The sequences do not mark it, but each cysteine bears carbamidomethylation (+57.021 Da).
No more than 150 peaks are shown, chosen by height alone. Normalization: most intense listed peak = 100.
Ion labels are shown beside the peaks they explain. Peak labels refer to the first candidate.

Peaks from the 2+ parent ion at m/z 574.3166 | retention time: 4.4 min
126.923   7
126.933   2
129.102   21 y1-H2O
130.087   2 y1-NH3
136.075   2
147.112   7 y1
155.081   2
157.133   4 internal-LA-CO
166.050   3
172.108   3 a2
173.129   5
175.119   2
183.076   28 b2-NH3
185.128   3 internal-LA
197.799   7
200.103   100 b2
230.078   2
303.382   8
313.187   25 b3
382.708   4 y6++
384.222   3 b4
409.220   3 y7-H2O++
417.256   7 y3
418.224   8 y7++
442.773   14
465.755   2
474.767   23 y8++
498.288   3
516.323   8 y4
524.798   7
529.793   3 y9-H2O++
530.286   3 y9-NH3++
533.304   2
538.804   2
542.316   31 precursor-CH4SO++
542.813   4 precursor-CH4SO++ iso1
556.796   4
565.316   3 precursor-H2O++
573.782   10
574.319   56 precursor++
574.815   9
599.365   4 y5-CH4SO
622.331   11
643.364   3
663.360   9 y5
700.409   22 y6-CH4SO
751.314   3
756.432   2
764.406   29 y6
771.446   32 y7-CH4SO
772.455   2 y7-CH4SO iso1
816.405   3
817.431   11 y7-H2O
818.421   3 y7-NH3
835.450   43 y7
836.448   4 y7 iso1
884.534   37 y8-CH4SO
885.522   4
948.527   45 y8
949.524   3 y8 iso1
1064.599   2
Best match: AQLATM[Oxidation]VNRK [0.99]
Mods: oxidation on M6; Molecular formula: C47H86N16O15S; Calculated monoisotopic mass: 1146.6179 Da; Mass error: +0.6 ppm; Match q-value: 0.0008; Measured neutral mass: 1146.619 Da; Order not fixed by the main ion series: A1-Q2, N8-R9

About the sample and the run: The peptides come from proteins digested with trypsin. Method used for fragmentation: HCD.